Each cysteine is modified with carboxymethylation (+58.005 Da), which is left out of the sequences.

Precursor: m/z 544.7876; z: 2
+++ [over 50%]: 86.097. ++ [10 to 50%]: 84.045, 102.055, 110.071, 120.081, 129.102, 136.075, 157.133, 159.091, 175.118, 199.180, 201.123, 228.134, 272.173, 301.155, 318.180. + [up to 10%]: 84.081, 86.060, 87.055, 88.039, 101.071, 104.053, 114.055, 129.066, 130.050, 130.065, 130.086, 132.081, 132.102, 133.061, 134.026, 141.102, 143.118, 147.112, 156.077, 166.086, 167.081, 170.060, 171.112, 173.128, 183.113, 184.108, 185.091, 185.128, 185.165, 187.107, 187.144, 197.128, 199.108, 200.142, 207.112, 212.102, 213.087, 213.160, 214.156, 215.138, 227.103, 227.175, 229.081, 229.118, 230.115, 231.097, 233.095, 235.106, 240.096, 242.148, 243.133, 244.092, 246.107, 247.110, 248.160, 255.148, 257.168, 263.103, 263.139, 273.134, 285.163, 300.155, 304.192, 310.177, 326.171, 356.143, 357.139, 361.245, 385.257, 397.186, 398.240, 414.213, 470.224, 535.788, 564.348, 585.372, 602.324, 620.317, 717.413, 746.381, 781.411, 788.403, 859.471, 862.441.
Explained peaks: {"y1 +R": 175.118, "y2 +P": 272.173, "y3 +L": 385.257, "y5 +SL": 585.372, "y6 +C": 746.381, "y7 +L": 859.471, "b2 +QT": 230.115, "y2-17": 255.148, "b2-18": 212.102, "b2-17": 213.087, "b3-17": 326.171, "a1": 101.071, "parent-18^2": 535.788, "imm. Q-17": 84.045, "imm. L/I": 86.097}
Best hit: QTLCSLLPR (strong)
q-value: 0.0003; Observed mass: 1087.561 Da; Order not fixed by the main ion series: Q1-T2, S5-L6

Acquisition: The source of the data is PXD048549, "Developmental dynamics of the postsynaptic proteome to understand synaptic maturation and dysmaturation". The study's record names Callithrix jacchus and Mus musculus. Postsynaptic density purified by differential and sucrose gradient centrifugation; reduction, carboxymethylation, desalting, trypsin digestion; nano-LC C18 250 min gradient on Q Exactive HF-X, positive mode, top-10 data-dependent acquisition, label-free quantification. Proteins were subjected to digestion with trypsin. Mass spectrometer Q Exactive HF-X, fragmentation HCD.